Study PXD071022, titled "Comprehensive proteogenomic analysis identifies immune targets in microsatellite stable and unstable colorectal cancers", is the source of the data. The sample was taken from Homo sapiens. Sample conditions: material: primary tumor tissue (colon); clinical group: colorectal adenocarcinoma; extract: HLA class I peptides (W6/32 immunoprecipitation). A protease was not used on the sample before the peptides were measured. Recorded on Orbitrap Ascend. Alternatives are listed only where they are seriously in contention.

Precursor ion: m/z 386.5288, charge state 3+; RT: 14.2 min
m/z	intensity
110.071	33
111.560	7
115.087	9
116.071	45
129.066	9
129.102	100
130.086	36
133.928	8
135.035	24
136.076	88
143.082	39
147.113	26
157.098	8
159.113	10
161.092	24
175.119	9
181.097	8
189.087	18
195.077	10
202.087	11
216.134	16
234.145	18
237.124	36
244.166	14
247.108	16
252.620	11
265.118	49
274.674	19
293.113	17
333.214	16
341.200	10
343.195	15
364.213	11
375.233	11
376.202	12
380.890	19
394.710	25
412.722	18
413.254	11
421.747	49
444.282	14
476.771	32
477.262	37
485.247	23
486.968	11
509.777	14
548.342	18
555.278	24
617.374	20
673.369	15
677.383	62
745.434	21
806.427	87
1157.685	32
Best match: STYEESKVSK (prob. 99%)
PTMs: none; Formula: C49H80N12O20; Theoretical neutral mass: 1156.5612 Da; Mass error: +2.9 ppm; Share of listed intensity explained: 44%; Backbone bonds with an ion: 7 of 9; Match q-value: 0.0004; Protein match: Zinc finger protein 148 (ZNF148, Q9UQR1); Position in protein: 415-424; Residues whose order the peaks leave open: S1-T2, S6-K7
Peak labels: 147.113 y1+ +K, 234.145 y2+ +S, 333.214 y3+ +V, 548.342 y5+ +SK, 274.674 y5++, 677.383 y6+ +E, 806.427 y7+ +E, 485.247 y8++ +Y, 189.087 b2+ +ST, 129.102 y1-H2O+, 130.086 y1-NH3+, 216.134 y2-H2O+, 444.282 y4-NH3+, 394.710 y7-H2O++, 161.092 a2+, 136.076 imm(Y)